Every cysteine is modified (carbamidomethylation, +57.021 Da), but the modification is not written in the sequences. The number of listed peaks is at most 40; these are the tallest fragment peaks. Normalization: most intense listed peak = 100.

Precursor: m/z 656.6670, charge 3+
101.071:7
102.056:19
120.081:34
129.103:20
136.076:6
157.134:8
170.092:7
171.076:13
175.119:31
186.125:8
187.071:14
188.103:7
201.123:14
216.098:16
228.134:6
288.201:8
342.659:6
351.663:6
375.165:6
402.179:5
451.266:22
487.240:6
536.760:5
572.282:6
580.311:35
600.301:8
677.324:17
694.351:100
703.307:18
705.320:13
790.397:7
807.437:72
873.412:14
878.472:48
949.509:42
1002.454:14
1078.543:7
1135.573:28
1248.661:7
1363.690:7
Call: QSGFGKDLGEAALNEYLR
Confidence: 99%
Alternative assignments: nothing close
Chemical formula: C86H134N24O29
Monoisotopic mass: 1966.9749 Da
Precursor mass error: +2.2 ppm
Share of listed intensity explained: 84%
Protein's organism: Homo sapiens
Fragment matches: 175.12 -> y1 +R | 288.20 -> y2 +L | 451.27 -> y3 +Y | 580.31 -> y4 +E | 694.35 -> y5 +N | 807.44 -> y6 +L | 878.47 -> y7 +A | 949.51 -> y8 +A | 1078.54 -> y9 +E | 1135.57 -> y10 +G | 1248.66 -> y11 +L | 1363.69 -> y12 +D | 216.10 -> b2 +QS | 677.32 -> y5-17 | 402.18 -> b4-18 | 703.31 -> b7-17 | 351.66 -> b7-18^2 | 873.41 -> b9-17 | 1002.45 -> b10-17 | 536.76 -> b11-18^2 | 101.07 -> a1 | 188.10 -> a2 | 186.13 -> int(GK) | 187.07 -> int(GE) | 228.13 -> int(LN) | 102.06 -> imm. E | 120.08 -> imm. F | 136.08 -> imm. Y

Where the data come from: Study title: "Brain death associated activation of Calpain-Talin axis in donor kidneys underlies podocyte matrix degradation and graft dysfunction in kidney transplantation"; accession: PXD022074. The sample was sourced from Homo sapiens. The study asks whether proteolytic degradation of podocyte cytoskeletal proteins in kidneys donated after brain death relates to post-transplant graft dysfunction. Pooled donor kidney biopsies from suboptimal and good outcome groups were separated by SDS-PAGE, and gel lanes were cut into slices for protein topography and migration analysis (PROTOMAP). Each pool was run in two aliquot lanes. Recorded for this sample: run type: fraction series; material: kidney cortex biopsy, pooled; fraction: gel slice 08. Protease used: trypsin. Spectra were acquired on Q Exactive HF.